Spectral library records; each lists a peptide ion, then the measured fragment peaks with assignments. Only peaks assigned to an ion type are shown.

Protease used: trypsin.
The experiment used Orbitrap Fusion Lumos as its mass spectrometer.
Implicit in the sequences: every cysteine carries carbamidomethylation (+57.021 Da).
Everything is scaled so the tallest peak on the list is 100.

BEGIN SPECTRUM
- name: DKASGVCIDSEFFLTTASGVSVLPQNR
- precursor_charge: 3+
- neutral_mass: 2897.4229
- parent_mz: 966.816
m/z (Th)	Relative intensity	Annotation
120.081	28.5	imm. F
133.043	4.2	imm. C(cam)
175.118	7.4	y1
226.118	9.5	b2-H2O
244.129	6.4	b2
295.144	4.6	FF internal
315.163	7.2	b3
389.146	5.0	CID internal
497.246	22.8	y4-NH3
514.273	100.0	y4
558.288	8.1	b6
627.355	42.5	y5
718.316	5.5	b7
726.427	19.8	y6
813.458	80.3	y7
831.401	6.8	b8
912.518	19.0	y8
946.427	4.4	b9
969.552	45.4	y9
1039.558	4.3	y10-NH3
1056.578	70.9	y10
1127.623	15.9	y11
1162.509	11.0	b11
1228.662	17.2	y12
1309.557	15.6	b12
1329.709	13.8	y13
1456.644	12.6	b13
END SPECTRUM
Confidence: 99%

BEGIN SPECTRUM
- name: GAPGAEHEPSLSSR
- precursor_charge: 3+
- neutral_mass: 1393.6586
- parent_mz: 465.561
m/z (Th)	Relative intensity	Annotation
101.071	11.9	a2
102.055	9.2	imm. E
110.071	30.7	imm. H
175.119	35.9	y1
349.185	8.6	y3
355.160	10.3	PGAE internal
462.265	9.9	y4
492.219	21.5	PGAEH internal
549.298	21.2	y5
621.263	18.8	PGAEHE internal
646.351	100.0	y6
775.391	13.8	y7
912.454	8.1	y8
1169.553	14.3	y11
1266.601	10.2	y12
END SPECTRUM
Confidence: 99%

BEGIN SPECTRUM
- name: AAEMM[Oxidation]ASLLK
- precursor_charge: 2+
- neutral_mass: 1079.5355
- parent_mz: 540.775
m/z (Th)	Relative intensity	Annotation
115.086	89.8	a2
129.102	61.1	y1-H2O
130.086	51.6	y1-NH3
143.081	79.1	b2
147.113	92.4	y1
531.349	50.6	y5
678.384	55.2	y6
745.424	59.3	y7-CH4SO
809.424	100.0	y7
938.459	60.9	y8
END SPECTRUM
Confidence: 98%

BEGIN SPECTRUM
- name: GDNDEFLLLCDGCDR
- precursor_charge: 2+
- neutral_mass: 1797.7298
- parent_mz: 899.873
m/z (Th)	Relative intensity	Annotation
175.119	34.6	y1
402.124	13.9	b4
507.196	77.6	y4
622.224	18.4	y5
765.226	10.6	y6-NH3
782.253	64.7	y6
895.337	100.0	y7
1008.421	99.3	y8
1121.505	66.0	y9
1268.568	41.8	y10
END SPECTRUM
Confidence: 99%